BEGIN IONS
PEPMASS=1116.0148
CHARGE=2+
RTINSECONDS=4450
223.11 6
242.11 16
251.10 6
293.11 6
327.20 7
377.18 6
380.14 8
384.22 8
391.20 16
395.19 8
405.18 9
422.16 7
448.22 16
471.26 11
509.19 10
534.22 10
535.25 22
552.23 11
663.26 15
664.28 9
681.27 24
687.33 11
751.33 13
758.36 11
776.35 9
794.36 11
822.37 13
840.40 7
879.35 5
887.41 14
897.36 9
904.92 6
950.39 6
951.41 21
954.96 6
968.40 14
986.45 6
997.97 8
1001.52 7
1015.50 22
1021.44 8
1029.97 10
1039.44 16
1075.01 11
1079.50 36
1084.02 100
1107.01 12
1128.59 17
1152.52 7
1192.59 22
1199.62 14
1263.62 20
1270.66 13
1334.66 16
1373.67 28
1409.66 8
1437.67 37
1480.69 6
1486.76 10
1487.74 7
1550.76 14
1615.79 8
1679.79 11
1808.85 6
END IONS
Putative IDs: {"ATSYEEICAAIKEASESGPM[Oxidation]K": 0.95, "ATSYEEICAAIKEASESGP[Oxidation]MK": 0.05}
Modifications: oxidation on M20
Theoretical neutral mass: 2230.0134 Da
Precursor error: +0.8 ppm
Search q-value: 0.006
Order not shown by the fragments: A1-T2, S15-E16, P19-K21
Peak labels (first sequence): 391.20 = y(3) | 448.22 = y(4) | 535.25 = y(5) | 751.33 = y(7) | 822.37 = y(8) | 951.41 = y(9) | 1079.50 = y(10) | 1192.59 = y(11) | 1263.62 = y(12) | 1334.66 = y(13) | 1437.67 = y(14) | 1550.76 = y(15) | 1679.79 = y(16) | 840.40 = y(16)++ | 1808.85 = y(17) | 904.92 = y(17)++ | 986.45 = y(18)++ | 1029.97 = y(19)++ | 552.23 = b(5) | 681.27 = b(6) | 794.36 = b(7) | 897.36 = b(8) | 968.40 = b(9) | 1039.44 = b(10) | 1152.52 = b(11) | 1409.66 = b(13) | 1480.69 = b(14) | 327.20 = y(3)-CH4SO | 384.22 = y(4)-CH4SO | 471.26 = y(5)-CH4SO | 687.33 = y(7)-CH4SO | 887.41 = y(9)-CH4SO | 1015.50 = y(10)-CH4SO | 1128.59 = y(11)-CH4SO | 1199.62 = y(12)-CH4SO | 1270.66 = y(13)-CH4SO | 1373.67 = y(14)-CH4SO | 1486.76 = y(15)-CH4SO | 1615.79 = y(16)-CH4SO | 997.97 = y(19)-CH4SO++ | 242.11 = b(3)-H2O | 405.18 = b(4)-H2O | 534.22 = b(5)-H2O | 663.26 = b(6)-H2O | 776.35 = b(7)-H2O | 879.35 = b(8)-H2O | 950.39 = b(9)-H2O | 1021.44 = b(10)-H2O | 1084.02 = precursor-CH4SO++ | 1107.01 = precursor-H2O++ | 223.11 = int(SY-CO) | 251.10 = int(SY) | 293.11 = int(YE) | 380.14 = int(SYE) | 422.16 = int(YEE) | 509.19 = int(SYEE)

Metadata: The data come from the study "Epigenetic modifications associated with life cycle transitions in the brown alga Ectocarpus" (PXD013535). Derived from Ectocarpus siliculosus. Recorded for this sample: strain: Ec32; material: histones from isolated nuclei; extract: acid-extracted histones, SDS-PAGE gel band, protease digest. The protein sample was treated with trypsin for digestion. The instrument was Q Exactive HF-X, and the fragmentation method was HCD.